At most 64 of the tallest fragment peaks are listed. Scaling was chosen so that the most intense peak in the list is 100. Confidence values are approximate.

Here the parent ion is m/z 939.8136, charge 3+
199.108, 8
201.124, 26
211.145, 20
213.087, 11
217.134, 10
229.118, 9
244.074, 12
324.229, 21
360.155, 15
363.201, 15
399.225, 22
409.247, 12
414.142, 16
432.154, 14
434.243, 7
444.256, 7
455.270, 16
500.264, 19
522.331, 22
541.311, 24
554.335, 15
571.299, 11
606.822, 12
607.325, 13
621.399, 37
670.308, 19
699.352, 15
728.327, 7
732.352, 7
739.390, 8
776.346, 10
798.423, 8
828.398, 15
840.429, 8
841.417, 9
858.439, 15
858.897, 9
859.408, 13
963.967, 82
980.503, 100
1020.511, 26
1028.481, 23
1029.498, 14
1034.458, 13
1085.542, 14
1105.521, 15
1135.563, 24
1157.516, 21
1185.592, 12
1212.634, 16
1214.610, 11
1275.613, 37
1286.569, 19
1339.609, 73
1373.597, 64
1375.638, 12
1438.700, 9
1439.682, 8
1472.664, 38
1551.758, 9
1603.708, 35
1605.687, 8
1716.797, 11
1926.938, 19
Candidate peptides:
  GIIDLTNMPPTILVPHAGGTSTPPM[+15.9949]DR (possible)
Neutral mass: 2816.419 Da
Annotated peaks: 399.225 [b4], 409.247 [internal PPTI], 522.331 [internal PPTIL], 621.399 [internal PPTILV], 670.308 [y13²⁺], 840.429 [b8-H2O], 841.417 [b8-NH3], 858.439 [b8], 980.503 [y19²⁺], 1034.458 [y10], 1275.613 [y13-CH4SO], 1339.609 [y13], 1551.758 [y15]
Likely co-fragmented peptide: ASCSTVTELPLLMVSEEAEEQAHSTR, 3+, precursor 940.11. Ions: 363.201 [y3], 571.299 [y5], 699.352 [y6], 828.398 [y7], 1028.481 [y9], 1157.516 [y10], 1286.569 [y11], 1373.597 [y12], 1472.664 [y13], 1603.708 [y14], 1716.797 [y15], 1926.938 [y17]

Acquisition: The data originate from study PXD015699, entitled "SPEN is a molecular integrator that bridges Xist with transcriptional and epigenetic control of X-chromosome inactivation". Source species: Mus musculus. Sample details: material: nuclear extract; extract: GFP-trap immunoprecipitate. Proteins were subjected to digestion with trypsin. Mass spectrometer: Q Exactive HF-X. Fragmentation method: HCD.